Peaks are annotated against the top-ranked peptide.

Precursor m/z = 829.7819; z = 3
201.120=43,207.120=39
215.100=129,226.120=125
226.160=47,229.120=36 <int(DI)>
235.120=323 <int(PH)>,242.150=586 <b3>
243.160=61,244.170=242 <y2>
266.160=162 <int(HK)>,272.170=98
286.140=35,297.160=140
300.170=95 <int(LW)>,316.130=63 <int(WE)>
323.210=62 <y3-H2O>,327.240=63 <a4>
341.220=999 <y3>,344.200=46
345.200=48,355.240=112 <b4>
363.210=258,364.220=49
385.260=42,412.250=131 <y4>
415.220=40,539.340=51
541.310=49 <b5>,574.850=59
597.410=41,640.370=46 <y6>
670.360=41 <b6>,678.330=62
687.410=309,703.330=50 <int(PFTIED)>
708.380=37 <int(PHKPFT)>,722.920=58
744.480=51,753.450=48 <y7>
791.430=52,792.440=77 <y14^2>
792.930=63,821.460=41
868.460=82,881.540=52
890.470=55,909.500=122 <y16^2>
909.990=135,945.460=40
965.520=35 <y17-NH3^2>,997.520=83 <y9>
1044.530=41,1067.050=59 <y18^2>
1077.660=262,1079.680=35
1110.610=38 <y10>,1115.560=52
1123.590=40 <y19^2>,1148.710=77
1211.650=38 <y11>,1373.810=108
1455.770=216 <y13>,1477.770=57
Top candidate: AAVLWEPHKPFTIEDIEVAPPK (99%)
PTMs: none | Theoretical neutral mass: 2486.3209 Da | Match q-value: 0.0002 | Measured neutral mass: 2486.324 Da | Order not fixed by the main ion series: A1-V3, P7-H8, P10-F11, E14-D15, E17-V18, P21-K22

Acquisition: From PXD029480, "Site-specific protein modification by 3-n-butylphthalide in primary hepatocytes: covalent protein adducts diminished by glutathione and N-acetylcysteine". Organism of origin: Rattus norvegicus. Proteolysis: trypsin. Acquisition was done on Q Exactive HF-X.